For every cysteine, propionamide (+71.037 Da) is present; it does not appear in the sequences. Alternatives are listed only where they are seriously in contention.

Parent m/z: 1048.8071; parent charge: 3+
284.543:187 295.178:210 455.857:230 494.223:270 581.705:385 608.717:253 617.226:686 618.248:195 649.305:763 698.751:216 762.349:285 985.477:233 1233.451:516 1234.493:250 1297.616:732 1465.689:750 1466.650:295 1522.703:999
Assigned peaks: y4 494.223 | b10^2 581.705 | b11-17^2 608.717 | b11^2 617.226 | y11^2 649.305 | b12^2 698.751 | y8 985.477 | b11 1233.451 | y11 1297.616 | y13 1465.689 | y14 1522.703
Proposed peptides: {"NSM(+15.99)HVDM(+15.99)ADEAYLIGPAPSQQSYLSMEK": 0.90}
Mods: oxidation on M3 and oxidation on M7
Monoisotopic mass: 3143.3886 Da
Precursor error: +3.5 ppm
Share of listed intensity explained: 78%
Cleavages seen: 8 of 27
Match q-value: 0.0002
Species: Bos taurus
Order not fixed by the main ion series: N1-E10, P16-A17, P18-Q20, Q21-L24, S25-K28

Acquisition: Species: Bos taurus. The sample: strain: German Holstein; material: kidney cortex and medulla; medium: total mixed ration, 15% crude protein. Digested with trypsin. Instrument | Q Exactive HF.